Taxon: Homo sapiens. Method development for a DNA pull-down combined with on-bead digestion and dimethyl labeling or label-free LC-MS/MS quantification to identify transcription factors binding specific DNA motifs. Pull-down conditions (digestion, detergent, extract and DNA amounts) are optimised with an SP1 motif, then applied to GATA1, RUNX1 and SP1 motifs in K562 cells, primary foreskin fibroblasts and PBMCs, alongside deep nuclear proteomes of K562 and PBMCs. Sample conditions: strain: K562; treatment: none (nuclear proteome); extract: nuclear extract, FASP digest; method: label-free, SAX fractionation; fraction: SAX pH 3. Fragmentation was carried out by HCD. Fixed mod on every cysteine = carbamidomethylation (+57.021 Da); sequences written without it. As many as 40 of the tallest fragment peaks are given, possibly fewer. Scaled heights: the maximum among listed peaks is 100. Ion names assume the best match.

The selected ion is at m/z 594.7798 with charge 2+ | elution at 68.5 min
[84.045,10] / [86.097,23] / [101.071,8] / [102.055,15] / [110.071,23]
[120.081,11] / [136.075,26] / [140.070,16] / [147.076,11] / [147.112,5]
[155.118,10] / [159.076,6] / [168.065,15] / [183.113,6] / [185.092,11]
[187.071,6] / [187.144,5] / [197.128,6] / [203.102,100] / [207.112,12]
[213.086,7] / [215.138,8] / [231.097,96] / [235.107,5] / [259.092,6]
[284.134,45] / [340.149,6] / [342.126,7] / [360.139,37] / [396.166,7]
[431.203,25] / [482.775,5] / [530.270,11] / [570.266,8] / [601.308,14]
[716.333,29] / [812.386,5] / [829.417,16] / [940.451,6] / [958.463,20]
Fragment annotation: 147.076: y2; 284.134: y3; 431.203: y4; 530.270: y5; 601.308: y6; 716.333: y7; 829.417: y8; 958.463: y9; 231.097: b2; 360.139: b3; 940.451: y9-H2O; 213.086: b2-H2O; 342.126: b3-H2O; 203.102: a2; 159.076: int DA-CO; 187.071: int DA; 259.092: int EE; 84.045: imm(E-H2O); 86.097: imm(L/I); 102.055: imm(E); 110.071: imm(H); 120.081: imm(F)
Top candidate: TEEIDAVFHGA - 0.99
Mods: none; Share of listed intensity explained: 76%; Protein: Small subunit processome component 20 homolog (UTP20, O75691); Position in protein: 1173-1183; Observed mass: 1187.545 Da; Residues the ladder does not order: T1-E2, G10-A11